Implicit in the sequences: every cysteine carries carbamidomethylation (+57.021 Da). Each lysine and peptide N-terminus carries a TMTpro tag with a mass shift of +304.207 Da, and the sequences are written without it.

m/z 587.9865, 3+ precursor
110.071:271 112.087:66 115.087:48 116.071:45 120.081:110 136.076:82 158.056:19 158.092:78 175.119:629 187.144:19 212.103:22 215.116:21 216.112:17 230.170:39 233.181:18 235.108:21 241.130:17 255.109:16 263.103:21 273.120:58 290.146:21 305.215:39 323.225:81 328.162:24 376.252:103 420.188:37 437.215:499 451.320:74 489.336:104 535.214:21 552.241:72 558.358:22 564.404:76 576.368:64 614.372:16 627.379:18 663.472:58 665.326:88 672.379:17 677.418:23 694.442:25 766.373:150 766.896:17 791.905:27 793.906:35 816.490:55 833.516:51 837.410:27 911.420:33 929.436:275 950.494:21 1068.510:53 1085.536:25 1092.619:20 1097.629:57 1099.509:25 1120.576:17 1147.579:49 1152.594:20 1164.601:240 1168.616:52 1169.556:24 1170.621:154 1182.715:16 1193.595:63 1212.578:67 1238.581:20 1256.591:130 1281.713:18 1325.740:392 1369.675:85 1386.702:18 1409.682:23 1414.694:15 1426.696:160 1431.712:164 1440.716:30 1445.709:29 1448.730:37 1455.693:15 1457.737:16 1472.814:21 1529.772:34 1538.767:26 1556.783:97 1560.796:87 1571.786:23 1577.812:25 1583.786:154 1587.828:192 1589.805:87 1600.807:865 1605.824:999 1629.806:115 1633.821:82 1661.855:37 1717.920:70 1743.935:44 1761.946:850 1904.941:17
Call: AISTRYTLDFDR (high)
PTMs: only the fixed ones
Formula: C72[13C]7H125N19[15N]2O24
Calculated monoisotopic mass: 1760.9382 Da
Matched intensity: 47%
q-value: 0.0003
Residues whose order the peaks leave open: none
Interpreted peaks:
112.09: R-NH3 immonium
120.08: F immonium
136.08: Y immonium
158.09: y1-NH3
175.12: y1
273.12: y2-NH3
290.15: y2
305.22: whole tag
376.25: b1
420.19: y3-NH3
437.22: y3
489.34: b2
535.21: y4-NH3
552.24: y4
558.36: b3-H2O
576.37: b3
665.33: y5
677.42: b4
766.37: y6
816.49: b5-NH3
833.52: b5
911.42: y7-H2O
929.44: y7
1068.51: y8-NH3
1085.54: y8
1097.63: b7
1169.56: y9-NH3
1256.59: y10-NH3
1325.74: b9
1369.68: y11-NH3
1386.70: y11
1472.81: b10
1587.83: b11
1761.95: precursor

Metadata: Sample organism: Rattus norvegicus. Conditions of this sample: material: hippocampus; time: young adult (8 weeks old at start); tmt mix: ethanol gavage and water gavage rats; fraction: 4. The proteins underwent trypsin digestion. The instrument used was Q Exactive HF.